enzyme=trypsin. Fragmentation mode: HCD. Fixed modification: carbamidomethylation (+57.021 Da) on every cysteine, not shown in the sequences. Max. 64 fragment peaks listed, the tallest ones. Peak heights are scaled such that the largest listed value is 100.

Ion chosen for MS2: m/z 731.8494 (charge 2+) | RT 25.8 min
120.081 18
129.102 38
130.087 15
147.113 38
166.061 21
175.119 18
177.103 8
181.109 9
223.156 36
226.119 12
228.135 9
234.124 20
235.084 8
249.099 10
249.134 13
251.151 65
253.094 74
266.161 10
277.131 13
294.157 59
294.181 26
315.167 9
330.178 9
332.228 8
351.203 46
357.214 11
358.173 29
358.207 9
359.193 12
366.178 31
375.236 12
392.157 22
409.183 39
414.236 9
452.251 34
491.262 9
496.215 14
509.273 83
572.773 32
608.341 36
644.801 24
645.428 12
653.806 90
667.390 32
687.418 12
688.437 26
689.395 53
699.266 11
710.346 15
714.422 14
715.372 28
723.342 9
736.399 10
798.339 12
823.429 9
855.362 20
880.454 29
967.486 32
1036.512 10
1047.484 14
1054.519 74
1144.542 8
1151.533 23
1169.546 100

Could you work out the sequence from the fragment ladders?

The uncharged mass of the precursor at m/z 731.8494 (2+) is 1461.684 Da.

y series | from C-terminus | start H2O + H+ (19.018):
y1 147.113: +128.095 = K
y2 294.181: +147.068 = F
y3 351.203: +57.022 = G
y4 452.251: +101.048 = T
y5 509.273: +57.022 = G
y6 608.341: +99.068 = V
y7 736.399: +128.058 = Q
y8 823.429: +87.030 = S
y9 880.454: +57.025 = G
y10 967.486: +87.032 = S
y11 1054.519: +87.033 = S
y12 1169.546: +115.027 = D
Delta mass, final y ion to intact peptide (MH+): 293.15 = a mass that would fit H + R

The b-ion series, read from the N-terminus, with a start of 1.007 (one proton):
b2 294.157: +293.150 = a mass that would fit H + R
b3 409.183: +115.026 = D
b4 496.215: +87.032 = S
b 855.362: +359.147 = a gap, left open

Result: (293.150 Da)DSSGSQVGTGFK, incomplete where a mass is shown.

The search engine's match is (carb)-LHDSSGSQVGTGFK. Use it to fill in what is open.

Gap 293.150 -> (carb)-LH (293.149)
Whole peptide: calculated 1461.685 Da, measured 1461.684.

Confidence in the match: 99%
Fragment ions:
* 120.081 = immonium F
* 129.102 = a1
* 130.087 = y1-17
* 147.113 = y1
* 228.135 = int. QV
* 253.094 = int. HD
* 266.161 = a2
* 294.157 = b2
* 294.181 = y2
* 315.167 = int. SQV
* 351.203 = y3
* 409.183 = b3
* 452.251 = y4
* 491.262 = y5-18
* 496.215 = b4
* 509.273 = y5
* 608.341 = y6
* 644.801 = y13-18^2+
* 653.806 = y13^2+
* 723.342 = precursor-17^2+
* 736.399 = y7
* 823.429 = y8
* 855.362 = b8
* 880.454 = y9
* 967.486 = y10
* 1036.512 = y11-18
* 1054.519 = y11
* 1151.533 = y12-18
* 1169.546 = y12